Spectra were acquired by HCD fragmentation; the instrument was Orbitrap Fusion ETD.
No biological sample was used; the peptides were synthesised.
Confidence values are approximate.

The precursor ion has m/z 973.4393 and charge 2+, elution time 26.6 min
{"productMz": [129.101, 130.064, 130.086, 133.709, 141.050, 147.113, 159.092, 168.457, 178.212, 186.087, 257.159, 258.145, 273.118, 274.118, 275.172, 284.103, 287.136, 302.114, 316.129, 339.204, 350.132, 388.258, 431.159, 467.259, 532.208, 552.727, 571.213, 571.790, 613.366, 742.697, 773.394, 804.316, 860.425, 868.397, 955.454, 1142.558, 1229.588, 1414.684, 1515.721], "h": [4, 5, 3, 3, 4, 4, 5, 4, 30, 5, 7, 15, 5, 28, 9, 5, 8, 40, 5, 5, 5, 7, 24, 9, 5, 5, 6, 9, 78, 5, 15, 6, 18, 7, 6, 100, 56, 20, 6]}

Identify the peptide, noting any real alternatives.
WEDTGQSPANSC[Carbamidomethyl]PQIQK [0.99]

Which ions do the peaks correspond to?
147.113 = y1 +K; 275.172 = y2 +Q; 388.258 = y3 +I; 613.366 = y5 +PQ; 773.394 = y6 +C[Carbamidomethyl]; 860.425 = y7 +S; 1142.558 = y10 +PAN; 571.790 = y10^2; 1229.588 = y11 +S; 1414.684 = y13 +GQ; 1515.721 = y14 +T; 316.129 = b2 +WE; 431.159 = b3 +D; 532.208 = b4 +T; 804.316 = b7 +GQS; 129.101 = y1-H2O; 130.086 = y1-NH3; 257.159 = y2-H2O; 258.145 = y2-NH3; 571.213 = b5-H2O; 186.087 = GQ internal; 273.118 = GQS internal; 287.136 = TGQ internal; 339.204 = PQI internal; 467.259 = PQIQ internal; 159.092 = imm W

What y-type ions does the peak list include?
y1, y2, y3, y5, y6, y7, y10, y11, y13 and y14.